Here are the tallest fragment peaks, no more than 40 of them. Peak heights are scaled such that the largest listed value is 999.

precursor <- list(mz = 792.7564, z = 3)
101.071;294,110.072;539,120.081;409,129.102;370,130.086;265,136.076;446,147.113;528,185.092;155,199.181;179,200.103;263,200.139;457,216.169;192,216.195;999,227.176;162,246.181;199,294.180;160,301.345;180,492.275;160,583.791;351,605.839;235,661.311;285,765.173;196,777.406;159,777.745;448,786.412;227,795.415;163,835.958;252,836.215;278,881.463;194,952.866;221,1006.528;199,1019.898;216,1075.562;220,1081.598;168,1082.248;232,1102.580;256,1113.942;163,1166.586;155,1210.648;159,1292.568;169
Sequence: NIHGIRTGLFTPDM(ox)AFETIVK, about even, 60%
Precursor neutral mass: 2375.247 Da
Interpreted peaks: 110.072 imm(H), 120.081 imm(F), 129.102 y1-H2O, 130.086 y1-NH3, 147.113 y1, 200.139 a2, 246.181 y2, 583.791 y10++, 605.839 b11++, 1006.528 y18++, 1102.580 y10-CH4SO, 1166.586 y10

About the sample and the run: In terms of species, the sample is from Mus musculus. Recorded for this sample: strain: C57BL/10J; extract: SDS lysate, MED FASP LysC and trypsin digest. Digestion: trypsin. These are HCD spectra acquired on Q Exactive HF.